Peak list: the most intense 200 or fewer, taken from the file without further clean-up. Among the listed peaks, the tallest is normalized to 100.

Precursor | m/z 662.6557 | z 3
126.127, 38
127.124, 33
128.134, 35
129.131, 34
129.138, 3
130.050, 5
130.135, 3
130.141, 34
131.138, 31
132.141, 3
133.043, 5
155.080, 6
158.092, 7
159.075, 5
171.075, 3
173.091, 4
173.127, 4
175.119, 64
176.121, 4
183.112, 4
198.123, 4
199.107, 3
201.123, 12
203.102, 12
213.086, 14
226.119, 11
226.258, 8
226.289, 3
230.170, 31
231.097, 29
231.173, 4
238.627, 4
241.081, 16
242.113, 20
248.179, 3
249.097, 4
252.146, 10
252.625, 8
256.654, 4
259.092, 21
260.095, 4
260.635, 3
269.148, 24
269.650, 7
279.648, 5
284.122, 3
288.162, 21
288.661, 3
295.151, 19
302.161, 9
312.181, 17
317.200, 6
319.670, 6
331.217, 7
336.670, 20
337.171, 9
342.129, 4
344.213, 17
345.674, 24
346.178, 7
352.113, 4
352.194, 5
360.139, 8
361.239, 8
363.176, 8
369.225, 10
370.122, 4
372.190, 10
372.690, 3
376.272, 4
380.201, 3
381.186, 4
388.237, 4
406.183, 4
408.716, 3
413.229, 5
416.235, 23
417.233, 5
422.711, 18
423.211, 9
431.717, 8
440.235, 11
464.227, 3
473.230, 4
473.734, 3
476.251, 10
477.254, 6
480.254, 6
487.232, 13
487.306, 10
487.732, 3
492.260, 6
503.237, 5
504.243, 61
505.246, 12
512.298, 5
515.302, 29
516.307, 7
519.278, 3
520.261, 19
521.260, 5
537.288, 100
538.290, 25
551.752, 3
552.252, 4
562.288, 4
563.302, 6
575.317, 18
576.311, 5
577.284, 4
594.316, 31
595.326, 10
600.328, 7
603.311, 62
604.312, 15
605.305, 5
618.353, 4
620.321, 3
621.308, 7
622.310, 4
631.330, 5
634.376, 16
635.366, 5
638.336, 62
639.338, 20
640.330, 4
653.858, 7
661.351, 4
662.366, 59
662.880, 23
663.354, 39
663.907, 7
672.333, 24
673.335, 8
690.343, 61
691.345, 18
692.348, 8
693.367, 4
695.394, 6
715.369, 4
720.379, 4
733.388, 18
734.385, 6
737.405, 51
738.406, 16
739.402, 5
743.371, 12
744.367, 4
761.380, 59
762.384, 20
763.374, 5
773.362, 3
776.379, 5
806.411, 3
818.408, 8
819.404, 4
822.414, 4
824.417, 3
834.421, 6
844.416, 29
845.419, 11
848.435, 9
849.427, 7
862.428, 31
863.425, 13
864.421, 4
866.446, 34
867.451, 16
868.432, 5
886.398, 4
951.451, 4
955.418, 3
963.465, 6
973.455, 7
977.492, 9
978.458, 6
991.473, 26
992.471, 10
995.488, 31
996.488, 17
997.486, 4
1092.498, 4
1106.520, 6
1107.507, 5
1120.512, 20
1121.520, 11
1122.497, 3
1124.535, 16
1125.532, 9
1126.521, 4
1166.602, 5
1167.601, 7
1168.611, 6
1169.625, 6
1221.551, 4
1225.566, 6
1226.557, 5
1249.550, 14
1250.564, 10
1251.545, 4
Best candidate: [+229.1629]-NC[+57.0215]VSATEEEVTPQHR, probability 99%
Backbone bonds with an ion: 13 of 14
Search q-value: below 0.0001
From protein: Serine/threonine-protein kinase 11-interacting protein (STK11IP, Q8N1F8)
Position in protein: 917-931
Taxon: Homo sapiens
Residues whose order the peaks leave open: Q13-H14
Fragment ions: y1 175.119; y3 440.235; y4 537.288; y4++ 269.148; y5 638.336; y5++ 319.670; y6 737.405; y7 866.446; y8 995.488; y9 1124.535; b1 344.213; b2 504.243; b3 603.311; b4 690.343; b5 761.380; b6 862.428; b7 991.473; b8 1120.512; b9 1249.550; y1-NH3 158.092; y2-NH3 295.151; y4-H2O 519.278; y4-NH3 520.261; y4-NH3++ 260.635; y5-H2O 620.321; y5-NH3 621.308; y6-NH3 720.379; y7-H2O 848.435; y7-NH3 849.427; y8-NH3 978.458; y9-H2O 1106.520; y9-NH3 1107.507; b4-H2O 672.333; b5-H2O 743.371; b6-H2O 844.416; b7-H2O 973.455; a2 476.251; a3 575.317; a5 733.388; int(AT-H2O) 155.080; int(SA) 159.075; int(AT) 173.091; int(VT-CO) 173.127; int(VT-H2O) 183.112; int(PQ-CO) 198.123; int(TP) 199.107; int(VT) 201.123; int(TE-CO) 203.102; int(TE-H2O) 213.086; int(PQ) 226.119; int(TE) 231.097; int(EE-H2O) 241.081; int(EE) 259.092; int(TEE-H2O) 342.129; int(TEE) 360.139; int(PQH) 363.176; int(TPQH) 464.227; imm C(cam) 133.043; tag ion 230.170; tag reporter 126.127; tag reporter 127.124; tag reporter 128.134; tag reporter 129.131; tag reporter 129.138; tag reporter 130.135; tag reporter 130.141; tag reporter 131.138; tag reporter isotope 132.141; y1 isotope 176.121; tag ion isotope 231.173; int(EE) isotope 260.095; y4++ isotope 269.650; a2 isotope 477.254; b2 isotope 505.246; y4-NH3 isotope 521.260; y4 isotope 538.290; b3 isotope 604.312; y5-NH3 isotope 622.310; y5 isotope 639.338; b4-H2O isotope 673.335; b4 isotope 691.345; b4 2nd isotope 692.348; a5 isotope 734.385; y6 isotope 738.406; b5-H2O isotope 744.367; b5 isotope 762.384; b6-H2O isotope 845.419; b6 isotope 863.425; b6 2nd isotope 864.421; y7 isotope 867.451; b7 isotope 992.471; y8 isotope 996.488; y8 2nd isotope 997.486; b8 isotope 1121.520; y9 isotope 1125.532; b9 isotope 1250.564

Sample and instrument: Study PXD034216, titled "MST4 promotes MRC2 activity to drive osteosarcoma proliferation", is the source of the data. Derived from Homo sapiens. Sample conditions: strain: SaOS-2; material: osteosarcoma cells; tmt mix: MST4 overexpression and empty vector control, three replicates each. The protease here was trypsin. The instrument in this experiment was Orbitrap Fusion; ions were fragmented by HCD.